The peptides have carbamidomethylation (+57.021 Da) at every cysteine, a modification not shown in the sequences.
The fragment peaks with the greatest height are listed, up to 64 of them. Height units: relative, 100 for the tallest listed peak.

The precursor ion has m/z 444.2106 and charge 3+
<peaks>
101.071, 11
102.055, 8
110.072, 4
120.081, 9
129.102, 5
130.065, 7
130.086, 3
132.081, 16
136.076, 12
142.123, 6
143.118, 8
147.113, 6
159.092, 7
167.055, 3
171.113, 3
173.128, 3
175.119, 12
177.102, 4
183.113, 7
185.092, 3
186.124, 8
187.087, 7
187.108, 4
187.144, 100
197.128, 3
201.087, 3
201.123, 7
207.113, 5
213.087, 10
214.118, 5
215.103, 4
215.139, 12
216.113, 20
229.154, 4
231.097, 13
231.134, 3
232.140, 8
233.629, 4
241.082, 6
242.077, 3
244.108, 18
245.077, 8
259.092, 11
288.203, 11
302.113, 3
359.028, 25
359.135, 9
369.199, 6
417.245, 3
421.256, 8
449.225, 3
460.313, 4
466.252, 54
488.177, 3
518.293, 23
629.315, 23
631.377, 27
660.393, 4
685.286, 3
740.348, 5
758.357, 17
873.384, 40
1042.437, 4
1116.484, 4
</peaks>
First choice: TLGWDEYPHGR, probability 50%; alternatively TIGWDEYPHGR, probability 50%
These differ only by I and L, which have the same mass.
Measured neutral mass: 1329.610 Da
Marked peaks for the first candidate:
102.06 → Imm-E
110.07 → Imm-H
136.08 → Imm-Y
143.12 → LG-CO internal
159.09 → Imm-W
171.11 → LG internal
175.12 → y1+
187.14 → a2+
197.13 → b2-H2O+
215.14 → b2+
216.11 → GW-CO internal
232.14 → y2+
233.63 → y4++
244.11 → GW internal
245.08 → DE internal
302.11 → WD internal
359.14 → GWD internal
369.20 → y3+
449.23 → y4-NH3+
466.25 → y4+
488.18 → GWDE internal
629.32 → y5+
740.35 → y6-H2O+
758.36 → y6+
873.38 → y7+
1042.44 → y8-NH3+
1116.48 → y9+

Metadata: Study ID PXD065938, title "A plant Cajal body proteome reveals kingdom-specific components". Taxon: Nicotiana benthamiana. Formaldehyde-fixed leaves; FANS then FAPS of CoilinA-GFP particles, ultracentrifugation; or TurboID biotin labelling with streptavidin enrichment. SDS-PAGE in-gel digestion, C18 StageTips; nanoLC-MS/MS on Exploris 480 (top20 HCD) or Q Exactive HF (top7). Experimental condition: material: leaf; extract: streptavidin-enriched biotinylated proteins; treatment: biotin labelling; method: Q Exactive HF, top7; pooled peak list. Digestion protease: trypsin. Peaks come from MaxQuant's processed lists, in which most multiply charged fragments are given as 1+.